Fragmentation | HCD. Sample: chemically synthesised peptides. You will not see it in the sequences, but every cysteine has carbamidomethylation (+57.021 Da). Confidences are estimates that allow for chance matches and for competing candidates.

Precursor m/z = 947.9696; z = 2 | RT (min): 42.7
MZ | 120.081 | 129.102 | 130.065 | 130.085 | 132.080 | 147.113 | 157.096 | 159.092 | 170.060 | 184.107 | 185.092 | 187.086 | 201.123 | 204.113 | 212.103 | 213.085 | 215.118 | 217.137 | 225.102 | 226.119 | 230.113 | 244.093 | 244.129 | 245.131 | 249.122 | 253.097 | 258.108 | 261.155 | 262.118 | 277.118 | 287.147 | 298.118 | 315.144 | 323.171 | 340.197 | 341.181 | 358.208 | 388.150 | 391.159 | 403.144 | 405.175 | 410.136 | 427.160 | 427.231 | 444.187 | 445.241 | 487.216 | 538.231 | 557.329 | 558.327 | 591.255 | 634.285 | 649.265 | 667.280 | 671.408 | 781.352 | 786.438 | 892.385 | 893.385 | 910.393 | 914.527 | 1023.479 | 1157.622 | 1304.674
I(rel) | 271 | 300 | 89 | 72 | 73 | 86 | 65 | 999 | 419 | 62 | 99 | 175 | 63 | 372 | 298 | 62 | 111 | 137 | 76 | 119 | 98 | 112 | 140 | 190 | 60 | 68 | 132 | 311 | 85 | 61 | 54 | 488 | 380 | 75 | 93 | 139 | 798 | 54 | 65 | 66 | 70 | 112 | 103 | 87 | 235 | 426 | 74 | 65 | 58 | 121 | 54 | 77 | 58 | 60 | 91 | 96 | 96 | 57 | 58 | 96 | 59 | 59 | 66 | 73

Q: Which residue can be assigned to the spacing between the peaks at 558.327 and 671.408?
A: The spacing comes out at 113.081. That corresponds to leucine or isoleucine (L/I), residue mass 113.084.

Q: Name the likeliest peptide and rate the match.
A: WQEFFNEKDILSPNK, very high, 99%

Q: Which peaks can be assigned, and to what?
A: y(1)+ at 147.113, y(2)+ at 261.155, y(3)+ at 358.208, y(4)+ at 445.241, y(5)+ at 558.327, y(6)+ at 671.408, y(7)+ at 786.438, y(8)+ at 914.527, y(10)+ at 1157.622, y(11)+ at 1304.674, b(2)+ at 315.144, b(3)+ at 444.187, b(4)+ at 591.255, y(1)-H2O+ at 129.102, y(1)-NH3+ at 130.085, y(2)-NH3+ at 244.129, y(3)-H2O+ at 340.197, y(3)-NH3+ at 341.181, y(4)-H2O+ at 427.231, b(2)-NH3+ at 298.118, b(3)-NH3+ at 427.160, a(2)+ at 287.147, SP-CO internal at 157.096, PN-CO internal at 184.107, SP internal at 185.092, LS internal at 201.123, PN internal at 212.103, QE-CO internal at 230.113, NE internal at 244.093, EF-CO internal at 249.122, QE internal at 258.108, FN internal at 262.118, EF internal at 277.118, FNE internal at 391.159, QEF internal at 405.175, NEKD internal at 487.216, EFFN internal at 538.231, imm F at 120.081, imm W at 159.092

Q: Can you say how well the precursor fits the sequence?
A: Since the calculated m/z is 947.9703, the error works out to -0.8 ppm.